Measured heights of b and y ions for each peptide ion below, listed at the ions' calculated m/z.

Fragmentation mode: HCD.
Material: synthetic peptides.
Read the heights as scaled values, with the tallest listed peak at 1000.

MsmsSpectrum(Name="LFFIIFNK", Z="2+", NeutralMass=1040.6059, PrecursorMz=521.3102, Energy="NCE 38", mass=[147.113,261.156,408.224,521.308,634.392,781.461], relInt=[210,1000,500,380,120,170], ann=["y1","y2","y3","y4","y5","y6"])

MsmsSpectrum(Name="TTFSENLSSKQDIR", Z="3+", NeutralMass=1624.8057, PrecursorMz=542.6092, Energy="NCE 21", mass=[203.103,288.203,530.791,531.289,595.312,638.828,669.812,712.362,762.886], relInt=[270,110,20,20,40,230,30,1000,50], ann=["b2","y2","y9++","y4","y10++","y11++","b12++","y12++","y13++"])

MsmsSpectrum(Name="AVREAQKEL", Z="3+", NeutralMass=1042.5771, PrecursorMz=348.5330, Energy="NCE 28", mass=[132.102,164.111,171.113,228.632,259.153,261.145,327.214,389.239,437.243,456.257,456.749,486.777,517.298,527.294,655.352,783.447], relInt=[402,43,228,54,43,130,239,380,1000,598,402,913,120,304,413,98], ann=["y1","b3++","b2","b4++","y4++","y2","b3","y3","y7++","b4","b8++","y8++","y4","b5","b6","b7"])

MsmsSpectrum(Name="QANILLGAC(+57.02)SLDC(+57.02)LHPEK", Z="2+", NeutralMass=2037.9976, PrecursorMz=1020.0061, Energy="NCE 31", mass=[147.113,200.103,314.146,373.208,427.230,510.267,540.314,623.351,653.398,693.811,750.353,781.457,783.382,806.895,863.437,898.409,920.458,1011.493,1098.525,1258.555,1329.593,1386.614,1499.698,1612.782], relInt=[24,271,435,577,412,200,318,35,118,35,35,24,212,24,24,106,35,624,165,282,200,1000,529,200], ann=["y1","b2","b3","y3","b4","y4","b5","y5","b6","y12++","y13++","b8","y6","y14++","y15++","y7","y16++","y8","y9","y10","y11","y12","y13","y14"])

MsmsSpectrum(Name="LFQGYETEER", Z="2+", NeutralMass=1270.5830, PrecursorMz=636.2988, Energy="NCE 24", mass=[175.119,261.160,304.162,389.218,413.682,433.204,446.240,506.223,534.252,579.757,609.303,663.294,738.346,826.358,883.379,1011.438,1158.506], relInt=[40,390,80,210,20,80,50,650,200,270,30,250,20,180,1000,720,60], ann=["y1","b2","y2","b3","y6++","y3","b4","y8++","y4","y9++","b5","y5","b6","y6","y7","y8","y9"])

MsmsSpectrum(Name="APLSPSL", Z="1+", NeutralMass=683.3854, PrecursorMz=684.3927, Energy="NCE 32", mass=[132.102,169.097,219.134,282.181,316.187,369.213,403.219,553.298,613.356], relInt=[30,200,150,170,1000,630,410,50,140], ann=["y1","b2","y2","b3","y3","b4","y4","b6","y6"])